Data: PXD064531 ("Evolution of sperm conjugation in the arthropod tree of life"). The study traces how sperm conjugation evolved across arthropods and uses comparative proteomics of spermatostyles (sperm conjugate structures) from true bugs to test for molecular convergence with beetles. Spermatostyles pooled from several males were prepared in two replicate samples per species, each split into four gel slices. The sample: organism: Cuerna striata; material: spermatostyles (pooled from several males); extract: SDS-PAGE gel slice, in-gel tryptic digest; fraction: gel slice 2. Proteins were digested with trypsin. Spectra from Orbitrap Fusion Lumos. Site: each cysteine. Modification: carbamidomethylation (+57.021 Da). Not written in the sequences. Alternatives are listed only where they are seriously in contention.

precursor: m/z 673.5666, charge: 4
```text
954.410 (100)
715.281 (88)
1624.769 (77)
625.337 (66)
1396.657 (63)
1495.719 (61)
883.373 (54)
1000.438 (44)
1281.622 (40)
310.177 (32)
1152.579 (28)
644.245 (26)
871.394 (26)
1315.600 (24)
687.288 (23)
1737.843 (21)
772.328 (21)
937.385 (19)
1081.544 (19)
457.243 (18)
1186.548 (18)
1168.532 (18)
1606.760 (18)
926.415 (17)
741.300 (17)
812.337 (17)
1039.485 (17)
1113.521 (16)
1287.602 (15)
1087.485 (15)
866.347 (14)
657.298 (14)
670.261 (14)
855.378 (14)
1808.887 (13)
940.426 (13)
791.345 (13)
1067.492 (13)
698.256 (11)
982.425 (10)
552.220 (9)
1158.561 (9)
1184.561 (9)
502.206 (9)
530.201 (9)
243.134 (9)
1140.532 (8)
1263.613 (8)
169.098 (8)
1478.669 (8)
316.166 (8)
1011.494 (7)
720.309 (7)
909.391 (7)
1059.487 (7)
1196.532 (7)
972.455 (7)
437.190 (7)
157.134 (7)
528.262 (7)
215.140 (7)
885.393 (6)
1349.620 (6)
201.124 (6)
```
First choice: YDNHNAPAAIEVDEAANRDPAFYK (prob. 99%)
Molecular formula: C118H171N33O40; Calculated mass: 2690.2361 Da; Precursor mass error: +0.4 ppm; Explained intensity: 69%; Bond coverage: 15 of 23; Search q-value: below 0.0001; From protein: Hemocyanin/hexamerin middle domain-containing protein (g.21749, A0A1B6FNL6); Protein positions: 422-445; Measured neutral mass: 2690.237 Da
Peak labels:
internal AP: 169.098
internal IE-CO: 215.140
internal IE: 243.134
y2: 310.177
internal PAF: 316.166
internal NHNA: 437.190
y3: 457.243
a4: 502.206
b4: 530.201
y5: 625.337
b5: 644.245
a6: 687.288
b6-NH3: 698.256
b6: 715.281
b7: 812.337
a8: 855.378
b8-NH3: 866.347
b8: 883.373
a9: 926.415
b9-NH3: 937.385
b9: 954.410
b10: 1067.492
y9: 1081.544
y10: 1152.579
b11: 1196.532
y11-H2O: 1263.613
y11: 1281.622
y12: 1396.657
y13: 1495.719
y14-H2O: 1606.760
y14: 1624.769
y15: 1737.843
y16: 1808.887